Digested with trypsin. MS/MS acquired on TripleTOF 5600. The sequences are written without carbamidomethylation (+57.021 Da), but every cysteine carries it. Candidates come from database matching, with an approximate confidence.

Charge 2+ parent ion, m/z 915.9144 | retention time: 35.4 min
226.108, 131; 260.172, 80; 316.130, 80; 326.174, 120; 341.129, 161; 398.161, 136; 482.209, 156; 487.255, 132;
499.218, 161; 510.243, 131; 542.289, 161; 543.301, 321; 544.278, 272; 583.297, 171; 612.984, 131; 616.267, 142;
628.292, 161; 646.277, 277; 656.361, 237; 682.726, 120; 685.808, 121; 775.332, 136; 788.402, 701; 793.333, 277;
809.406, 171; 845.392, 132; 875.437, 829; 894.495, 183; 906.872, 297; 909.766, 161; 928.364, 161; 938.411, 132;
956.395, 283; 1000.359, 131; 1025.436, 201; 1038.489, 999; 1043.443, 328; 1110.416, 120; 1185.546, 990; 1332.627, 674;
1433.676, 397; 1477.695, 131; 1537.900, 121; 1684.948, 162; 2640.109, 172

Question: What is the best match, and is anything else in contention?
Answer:
- GPQDTFFYSPFGPSQR [0.99]

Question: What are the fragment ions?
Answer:
- b(4), 398.161
- y(4), 487.255
- b(5), 499.218
- y(5), 544.278
- b(6), 646.277
- b(7)-18, 775.332
- y(7), 788.402
- b(7), 793.333
- y(8), 875.437
- b(8)-18, 938.411
- b(8), 956.395
- b(9)-18, 1025.436
- y(9), 1038.489
- b(9), 1043.443
- y(10), 1185.546
- y(11), 1332.627
- y(12), 1433.676

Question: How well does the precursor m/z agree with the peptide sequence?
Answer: The m/z calculates to 915.9259, so the error is -12.6 ppm.

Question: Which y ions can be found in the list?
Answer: y4, y5, y7, y8, y9, y10, y11 and y12.

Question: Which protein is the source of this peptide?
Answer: Clusterin (Clusterin, A0A5N4CB25), residues 198 to 213.